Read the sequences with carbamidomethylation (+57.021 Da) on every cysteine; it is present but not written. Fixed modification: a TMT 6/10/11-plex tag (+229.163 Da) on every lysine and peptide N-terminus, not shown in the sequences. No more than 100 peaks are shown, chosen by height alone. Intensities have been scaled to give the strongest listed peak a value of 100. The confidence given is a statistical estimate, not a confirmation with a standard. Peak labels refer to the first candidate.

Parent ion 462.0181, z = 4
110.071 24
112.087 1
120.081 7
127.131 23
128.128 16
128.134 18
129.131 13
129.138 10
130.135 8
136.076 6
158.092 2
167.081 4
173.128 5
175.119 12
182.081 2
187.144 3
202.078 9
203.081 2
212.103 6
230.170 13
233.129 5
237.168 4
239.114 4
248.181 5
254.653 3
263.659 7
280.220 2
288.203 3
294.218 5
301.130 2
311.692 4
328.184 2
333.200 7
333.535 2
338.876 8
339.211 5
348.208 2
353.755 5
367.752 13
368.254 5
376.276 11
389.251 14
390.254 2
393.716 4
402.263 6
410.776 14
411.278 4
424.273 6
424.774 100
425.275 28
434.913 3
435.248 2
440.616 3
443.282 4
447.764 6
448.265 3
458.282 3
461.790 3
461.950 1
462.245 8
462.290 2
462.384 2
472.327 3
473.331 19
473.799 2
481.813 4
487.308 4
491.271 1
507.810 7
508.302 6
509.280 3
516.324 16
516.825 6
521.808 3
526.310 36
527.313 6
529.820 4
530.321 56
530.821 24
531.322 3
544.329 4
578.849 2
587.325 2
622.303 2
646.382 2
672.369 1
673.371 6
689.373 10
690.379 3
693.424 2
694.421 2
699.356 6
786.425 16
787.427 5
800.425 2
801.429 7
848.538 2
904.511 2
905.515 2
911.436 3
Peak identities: 175.119 is y1, 288.203 is y2, 389.251 is y3, 526.310 is y4, 263.659 is y4^2+, 689.373 is y5, 786.425 is y6, 393.716 is y6^2+, 294.218 is b1^2+, 367.752 is b2^2+, 848.538 is b3, 424.774 is b3^2+, 530.321 is b5^2+, 578.849 is b6^2+, 158.092 is y1-17, 508.302 is y4-18, 509.280 is y4-17, 254.653 is y4-18^2+, 521.808 is b5-17^2+, 212.103 is int(NP), 239.114 is int(HT), 301.130 is int(YH), 110.071 is immonium H, 112.087 is immonium R-17, 120.081 is immonium F, 136.076 is immonium Y, 230.170 is tag ion, 127.131 is reporter ion, 128.128 is reporter ion, 128.134 is reporter ion, 129.131 is reporter ion, 129.138 is reporter ion, 130.135 is reporter ion, 368.254 is b2^2+ isotope, 390.254 is y3 isotope, 425.275 is b3^2+ isotope, 527.313 is y4 isotope, 530.821 is b5^2+ isotope, 531.322 is b5^2+ 2nd isotope, 690.379 is y5 isotope, 787.427 is y6 isotope
Best hit: KFNPNPYHTLR
Confidence: 0.99
Mods: only the fixed ones
Error: -1.6 ppm
Cleavages seen: 9 of 10
Specificity: one end was not made by the enzyme

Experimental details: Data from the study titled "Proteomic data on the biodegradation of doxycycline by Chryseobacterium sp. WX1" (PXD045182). Source species: Chryseobacterium sp. P567. Recorded for this sample: strain: WX1; material: cells; time: 24 h; medium: doxycycline degradation medium. enzyme=trypsin. Recorded with HCD fragmentation (instrument: Orbitrap Exploris 480).